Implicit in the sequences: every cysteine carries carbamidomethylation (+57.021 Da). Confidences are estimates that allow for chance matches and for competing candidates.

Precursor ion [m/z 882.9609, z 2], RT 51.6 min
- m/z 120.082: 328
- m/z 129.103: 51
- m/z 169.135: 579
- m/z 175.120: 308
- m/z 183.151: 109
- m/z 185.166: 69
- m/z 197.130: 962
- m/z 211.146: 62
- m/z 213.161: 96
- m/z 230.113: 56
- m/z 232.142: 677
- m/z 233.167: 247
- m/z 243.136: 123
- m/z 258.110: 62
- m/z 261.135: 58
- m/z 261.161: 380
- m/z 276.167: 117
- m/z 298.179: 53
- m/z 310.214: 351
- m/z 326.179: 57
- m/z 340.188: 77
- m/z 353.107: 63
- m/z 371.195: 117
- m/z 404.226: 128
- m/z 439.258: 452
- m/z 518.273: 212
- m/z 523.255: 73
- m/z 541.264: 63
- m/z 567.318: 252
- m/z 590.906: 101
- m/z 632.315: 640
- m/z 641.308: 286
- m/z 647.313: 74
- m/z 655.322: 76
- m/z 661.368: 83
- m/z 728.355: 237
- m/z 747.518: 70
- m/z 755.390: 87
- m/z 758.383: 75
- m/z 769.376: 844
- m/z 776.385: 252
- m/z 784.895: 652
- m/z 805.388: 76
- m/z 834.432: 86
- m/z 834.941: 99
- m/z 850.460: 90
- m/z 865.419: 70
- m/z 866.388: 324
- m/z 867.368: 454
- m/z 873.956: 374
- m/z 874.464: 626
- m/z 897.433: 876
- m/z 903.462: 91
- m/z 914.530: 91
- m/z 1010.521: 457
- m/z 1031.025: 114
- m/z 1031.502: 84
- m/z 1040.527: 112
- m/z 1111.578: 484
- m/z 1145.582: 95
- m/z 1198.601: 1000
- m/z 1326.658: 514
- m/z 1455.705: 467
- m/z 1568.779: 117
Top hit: PVLEQSTLQHNNQTR
Probability correct: 99%
Competing matches: none close
Mods: none
Precursor mass error: +8.9 ppm
Cleavages seen: 14 of 14
Protein: DNA-(apurinic or apyrimidinic site) endonuclease 2 (APEX2, Q9UBZ4)
Location: 350-364
Species: Homo sapiens
Order not shown by the fragments: none
What each peak is:
- m/z 120.082: 328 unassigned
- m/z 129.103: 51 unassigned
- m/z 169.135: 579 a2
- m/z 175.120: 308 y1
- m/z 183.151: 109 unassigned
- m/z 185.166: 69 internal VL-CO
- m/z 197.130: 962 b2
- m/z 211.146: 62 unassigned
- m/z 213.161: 96 internal VL
- m/z 230.113: 56 internal QT
- m/z 232.142: 677 unassigned
- m/z 233.167: 247 unassigned
- m/z 243.136: 123 internal LE
- m/z 258.110: 62 internal EQ
- m/z 261.135: 58 unassigned
- m/z 261.161: 380 unassigned
- m/z 276.167: 117 y2
- m/z 298.179: 53 unassigned
- m/z 310.214: 351 b3
- m/z 326.179: 57 unassigned
- m/z 340.188: 77 unassigned
- m/z 353.107: 63 unassigned
- m/z 371.195: 117 internal LEQ
- m/z 404.226: 128 y3
- m/z 439.258: 452 b4
- m/z 518.273: 212 y4
- m/z 523.255: 73 unassigned
- m/z 541.264: 63 unassigned
- m/z 567.318: 252 b5
- m/z 590.906: 101 unassigned
- m/z 632.315: 640 y5
- m/z 641.308: 286 unassigned
- m/z 647.313: 74 unassigned
- m/z 655.322: 76 y11-NH3(2+)
- m/z 661.368: 83 unassigned
- m/z 728.355: 237 y12(2+)
- m/z 747.518: 70 unassigned
- m/z 755.390: 87 b7
- m/z 758.383: 75 unassigned
- m/z 769.376: 844 y6
- m/z 776.385: 252 y13-NH3(2+)
- m/z 784.895: 652 y13(2+)
- m/z 805.388: 76 unassigned
- m/z 834.432: 86 y14(2+)
- m/z 834.941: 99 y14(2+) M+1
- m/z 850.460: 90 unassigned
- m/z 865.419: 70 unassigned
- m/z 866.388: 324 unassigned
- m/z 867.368: 454 unassigned
- m/z 873.956: 374 p-H2O(2+)
- m/z 874.464: 626 p-H2O(2+) M+1
- m/z 897.433: 876 y7
- m/z 903.462: 91 unassigned
- m/z 914.530: 91 unassigned
- m/z 1010.521: 457 y8
- m/z 1031.025: 114 unassigned
- m/z 1031.502: 84 unassigned
- m/z 1040.527: 112 unassigned
- m/z 1111.578: 484 y9
- m/z 1145.582: 95 unassigned
- m/z 1198.601: 1000 y10
- m/z 1326.658: 514 y11
- m/z 1455.705: 467 y12
- m/z 1568.779: 117 y13

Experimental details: Species: Homo sapiens. The fragments were produced by HCD.